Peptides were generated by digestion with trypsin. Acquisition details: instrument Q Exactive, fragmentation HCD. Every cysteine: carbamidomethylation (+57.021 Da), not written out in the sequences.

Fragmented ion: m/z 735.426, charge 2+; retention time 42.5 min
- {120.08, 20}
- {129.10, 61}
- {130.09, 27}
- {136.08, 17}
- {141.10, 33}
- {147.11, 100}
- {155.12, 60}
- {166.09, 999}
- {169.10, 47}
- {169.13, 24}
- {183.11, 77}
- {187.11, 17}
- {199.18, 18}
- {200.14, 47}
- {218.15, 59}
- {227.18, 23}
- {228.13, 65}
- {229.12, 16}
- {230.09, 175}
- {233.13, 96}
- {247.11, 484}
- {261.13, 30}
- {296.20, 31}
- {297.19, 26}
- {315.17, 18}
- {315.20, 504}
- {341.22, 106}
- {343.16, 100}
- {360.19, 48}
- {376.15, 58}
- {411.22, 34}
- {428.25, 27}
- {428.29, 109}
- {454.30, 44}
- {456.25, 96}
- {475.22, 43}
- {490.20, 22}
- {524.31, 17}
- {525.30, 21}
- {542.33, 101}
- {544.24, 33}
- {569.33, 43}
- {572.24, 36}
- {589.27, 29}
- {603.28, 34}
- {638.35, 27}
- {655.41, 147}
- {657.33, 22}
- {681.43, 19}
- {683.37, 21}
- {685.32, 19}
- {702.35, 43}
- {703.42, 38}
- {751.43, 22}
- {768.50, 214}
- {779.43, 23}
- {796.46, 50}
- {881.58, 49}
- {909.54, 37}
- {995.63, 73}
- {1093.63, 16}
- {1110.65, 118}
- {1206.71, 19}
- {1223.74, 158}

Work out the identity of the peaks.
m/z 147.11: y1 +K
m/z 218.15: y2 +A
m/z 315.20: y3 +P
m/z 428.29: y4 +L
m/z 542.33: y5 +N
m/z 655.41: y6 +L
m/z 768.50: y7 +I
m/z 881.58: y8 +I
m/z 995.63: y9 +N
m/z 1110.65: y10 +D
m/z 1223.74: y11 +I
m/z 247.11: b2 +VM(ox)
m/z 360.19: b3 +I
m/z 475.22: b4 +D
m/z 589.27: b5 +N
m/z 702.35: b6 +I
m/z 129.10: y1-H2O
m/z 130.09: y1-NH3
m/z 200.14: y2-H2O
m/z 297.19: y3-H2O
m/z 525.30: y5-NH3
m/z 1093.63: y10-NH3
m/z 1206.71: y11-NH3
m/z 183.11: b2-CH4SO
m/z 296.20: b3-CH4SO
m/z 411.22: b4-CH4SO
m/z 572.24: b5-NH3
m/z 638.35: b6-CH4SO
m/z 685.32: b6-NH3
m/z 703.42: parent-CH4SO++
m/z 141.10: int(PA-CO)
m/z 169.10: int(PA)
m/z 199.18: int(II-CO)
m/z 227.18: int(II)
m/z 228.13: int(NI)
m/z 229.12: int(ID)
m/z 233.13: int(M(ox)I-CO)
m/z 261.13: int(M(ox)I)
m/z 341.22: int(NII)
m/z 343.16: int(IDN)
m/z 376.15: int(M(ox)ID)
m/z 454.30: int(NIIL)
m/z 456.25: int(IDNI)
m/z 490.20: int(M(ox)IDN)

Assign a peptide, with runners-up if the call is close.
- VM(ox)IDNIILNLPAK (confidence 0.99)

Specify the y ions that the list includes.
y1, y2, y3, y4, y5, y6, y7, y8, y9, y10 and y11.

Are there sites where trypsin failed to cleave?
Count: 0.